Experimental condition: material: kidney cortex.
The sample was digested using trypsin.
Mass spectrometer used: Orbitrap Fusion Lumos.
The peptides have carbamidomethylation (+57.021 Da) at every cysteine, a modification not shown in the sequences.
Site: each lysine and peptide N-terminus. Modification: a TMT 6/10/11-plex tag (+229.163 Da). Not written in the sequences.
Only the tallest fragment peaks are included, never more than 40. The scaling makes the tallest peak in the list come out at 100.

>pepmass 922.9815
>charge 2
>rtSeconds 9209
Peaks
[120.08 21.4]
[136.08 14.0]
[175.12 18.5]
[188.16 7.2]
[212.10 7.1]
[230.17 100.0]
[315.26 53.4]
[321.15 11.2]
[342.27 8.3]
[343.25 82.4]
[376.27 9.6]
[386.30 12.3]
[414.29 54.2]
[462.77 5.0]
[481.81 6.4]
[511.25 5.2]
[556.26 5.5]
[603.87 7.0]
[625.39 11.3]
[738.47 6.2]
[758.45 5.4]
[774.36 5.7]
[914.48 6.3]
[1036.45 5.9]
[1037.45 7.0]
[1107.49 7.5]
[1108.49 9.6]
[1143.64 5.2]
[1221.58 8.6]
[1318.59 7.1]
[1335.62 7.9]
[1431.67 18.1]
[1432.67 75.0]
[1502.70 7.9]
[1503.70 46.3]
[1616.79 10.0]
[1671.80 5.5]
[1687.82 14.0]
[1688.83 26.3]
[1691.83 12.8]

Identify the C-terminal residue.
Arginine, written R.

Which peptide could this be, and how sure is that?
IAPNLADFAFSMYR
Posterior probability: 99%

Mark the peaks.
[(120.08, "imm(F)"), (136.08, "imm(Y)"), (175.12, "y1"), (212.10, "internal-PN"), (230.17, "tag ion"), (315.26, "a1"), (321.15, "y2-NH3"), (343.25, "b1"), (386.30, "a2"), (414.29, "b2"), (511.25, "internal-PNLAD"), (556.26, "y4"), (625.39, "b4"), (738.47, "b5"), (774.36, "y6"), (914.48, "precursor-NH3^2+"), (1036.45, "y8"), (1037.45, "y8 iso1"), (1107.49, "y9"), (1108.49, "y9 iso1"), (1431.67, "y12"), (1502.70, "y13")]